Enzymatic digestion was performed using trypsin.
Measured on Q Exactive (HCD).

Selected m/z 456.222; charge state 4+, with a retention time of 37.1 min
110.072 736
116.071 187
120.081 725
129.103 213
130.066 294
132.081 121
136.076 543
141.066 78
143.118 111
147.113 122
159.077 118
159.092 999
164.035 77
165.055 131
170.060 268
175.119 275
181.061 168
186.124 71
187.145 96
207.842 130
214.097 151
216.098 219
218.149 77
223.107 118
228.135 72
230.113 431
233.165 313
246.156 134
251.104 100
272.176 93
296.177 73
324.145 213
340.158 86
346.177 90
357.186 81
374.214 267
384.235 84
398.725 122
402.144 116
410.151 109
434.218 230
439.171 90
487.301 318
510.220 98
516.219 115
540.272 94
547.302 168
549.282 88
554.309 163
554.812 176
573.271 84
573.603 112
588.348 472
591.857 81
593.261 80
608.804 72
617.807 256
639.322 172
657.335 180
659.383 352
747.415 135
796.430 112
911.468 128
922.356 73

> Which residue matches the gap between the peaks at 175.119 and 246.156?
Measured gap 71.037 versus residue mass 71.037: a match to alanine (A).

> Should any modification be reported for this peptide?
No modification to report.

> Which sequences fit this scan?
SQWWHWDHATLQAR
Estimated confidence: very strong, 99%

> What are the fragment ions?
110.072: immonium H, 159.092: immonium W, 175.119: y1, 216.098: b2, 246.156: y2, 357.186: y3-NH3, 374.214: y3, 398.725: y7^2, 439.171: int. HWD, 487.301: y4, 540.272: y9-H2O^2, 549.282: y9^2, 588.348: y5, 608.804: y10-H2O^2, 617.807: y10^2, 659.383: y6, 911.468: y8

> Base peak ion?
That peak, m/z 159.092, is immonium W: the immonium ion of tryptophan.

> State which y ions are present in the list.
y1, y2, y3, y4, y5, y6, y7, y8, y9 and y10.

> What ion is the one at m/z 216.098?
That peak, m/z 216.098, is b2: the first 2 residues (SQ), charge 1+.

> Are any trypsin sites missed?
None.